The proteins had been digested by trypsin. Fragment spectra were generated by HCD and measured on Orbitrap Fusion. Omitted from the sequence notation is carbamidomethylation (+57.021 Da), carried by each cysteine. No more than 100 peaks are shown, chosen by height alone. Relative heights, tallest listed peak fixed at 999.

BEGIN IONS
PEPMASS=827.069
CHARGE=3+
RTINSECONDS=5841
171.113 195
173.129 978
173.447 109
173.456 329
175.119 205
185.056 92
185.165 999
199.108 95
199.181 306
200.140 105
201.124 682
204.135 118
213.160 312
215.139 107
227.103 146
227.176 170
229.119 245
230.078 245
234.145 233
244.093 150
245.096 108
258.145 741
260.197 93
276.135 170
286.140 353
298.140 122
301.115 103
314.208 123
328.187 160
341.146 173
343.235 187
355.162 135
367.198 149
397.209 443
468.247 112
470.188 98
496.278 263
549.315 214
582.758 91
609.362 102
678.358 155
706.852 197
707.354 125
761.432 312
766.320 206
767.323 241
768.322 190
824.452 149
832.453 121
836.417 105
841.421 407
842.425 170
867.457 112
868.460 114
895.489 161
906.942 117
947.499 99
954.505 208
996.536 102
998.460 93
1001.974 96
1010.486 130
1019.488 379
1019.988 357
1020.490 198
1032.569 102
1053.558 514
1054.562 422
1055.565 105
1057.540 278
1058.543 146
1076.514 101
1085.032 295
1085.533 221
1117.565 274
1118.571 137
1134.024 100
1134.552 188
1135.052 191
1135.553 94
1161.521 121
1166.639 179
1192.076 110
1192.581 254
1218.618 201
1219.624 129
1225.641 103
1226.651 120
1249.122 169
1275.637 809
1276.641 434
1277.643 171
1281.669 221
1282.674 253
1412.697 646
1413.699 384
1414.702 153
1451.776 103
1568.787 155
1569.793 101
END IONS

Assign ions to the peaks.
175.12 (y1 +R), 549.32 (y4 +NIF), 678.36 (y5 +E), 841.42 (y6 +Y), 954.51 (y7 +I), 1117.57 (y8 +Y), 1218.62 (y9 +T), 1275.64 (y10 +G), 1412.70 (y11 +H), 706.85 (y11++), 1568.79 (y13 +GV), 1019.49 (y17++), 1076.51 (y18++ +N), 1134.02 (y19++ +D), 213.16 (b2 +VI), 328.19 (b3 +D), 1010.49 (y17-H2O++), 185.17 (a2), 286.14 (int. EGV), 301.12 (int. NEG), 341.15 (int. NPE), 470.19 (int. PENE), 707.35 (y11++ isotope), 842.43 (y6 isotope), 1019.99 (y17++ isotope), 1020.49 (y17++ 2nd isotope), 1118.57 (y8 isotope), 1219.62 (y9 isotope), 1276.64 (y10 isotope), 1277.64 (y10 2nd isotope), 1413.70 (y11 isotope), 1414.70 (y11 2nd isotope), 1569.79 (y13 isotope)

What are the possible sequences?
VIDNPENEGVHGTYIYENIFR
Posterior probability: 0.98

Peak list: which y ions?
y1, y4, y5, y6, y7, y8, y9, y10, y11, y13, y17, y18 and y19.

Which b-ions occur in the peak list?
b2 and b3.